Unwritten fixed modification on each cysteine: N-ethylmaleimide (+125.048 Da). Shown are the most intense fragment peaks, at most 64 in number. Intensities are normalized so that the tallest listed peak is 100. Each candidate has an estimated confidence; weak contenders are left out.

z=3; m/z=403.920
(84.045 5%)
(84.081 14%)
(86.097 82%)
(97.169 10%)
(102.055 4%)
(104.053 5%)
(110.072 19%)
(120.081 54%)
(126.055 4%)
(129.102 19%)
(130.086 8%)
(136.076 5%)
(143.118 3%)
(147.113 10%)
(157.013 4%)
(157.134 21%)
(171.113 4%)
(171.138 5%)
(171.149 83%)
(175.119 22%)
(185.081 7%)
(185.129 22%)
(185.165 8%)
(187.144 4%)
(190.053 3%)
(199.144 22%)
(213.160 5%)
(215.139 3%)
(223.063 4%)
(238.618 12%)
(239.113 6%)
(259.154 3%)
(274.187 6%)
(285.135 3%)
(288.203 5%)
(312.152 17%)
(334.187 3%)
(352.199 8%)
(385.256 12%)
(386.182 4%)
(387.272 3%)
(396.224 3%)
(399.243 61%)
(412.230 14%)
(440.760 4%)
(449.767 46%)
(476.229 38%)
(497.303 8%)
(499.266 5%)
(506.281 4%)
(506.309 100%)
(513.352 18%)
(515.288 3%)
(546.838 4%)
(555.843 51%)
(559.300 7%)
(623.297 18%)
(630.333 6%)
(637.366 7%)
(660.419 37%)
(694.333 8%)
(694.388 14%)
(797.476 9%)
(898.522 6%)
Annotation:
ion	m/z
imm(K-NH3)	84.081
imm(L/I)	86.097
imm(H)	110.072
imm(F)	120.081
a2	171.149
y1	175.119
int VI-CO	185.165
int IT-CO	187.144
b2	199.144
int VI	213.160
int IT	215.139
int TH	239.113
int HF	285.135
y2	288.203
int ITH-H2O	334.187
int ITH	352.199
y3	385.256
int THF	386.182
y6^2+	399.243
y7-H2O^2+	440.760
y7^2+	449.767
y8-H2O^2+	497.303
int ITHF	499.266
y8^2+	506.309
y4	513.352
y9-H2O^2+	546.838
y9^2+	555.843
y5	660.419
y6	797.476
y7	898.522
Sequence: VVITHFKPIR
How sure: 99%
Other contenders: none in contention
Chemical formula: C58H96N16O12
Monoisotopic mass: 1208.7394 Da
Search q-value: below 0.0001
Protein match: Ribosome biogenesis protein BOP1 homolog (CG5033, Q7K0Y1)
Residues the ladder does not order: none

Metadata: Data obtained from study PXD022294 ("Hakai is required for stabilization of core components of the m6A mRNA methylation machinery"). The sample under study is from Drosophila melanogaster. Sample conditions: strain: S2R+; material: cells; genotype: control knockdown (lacZ dsRNA). The protein sample was treated with trypsin for digestion. The peptide ions were fragmented by HCD; the mass spectrometer was Q Exactive Plus.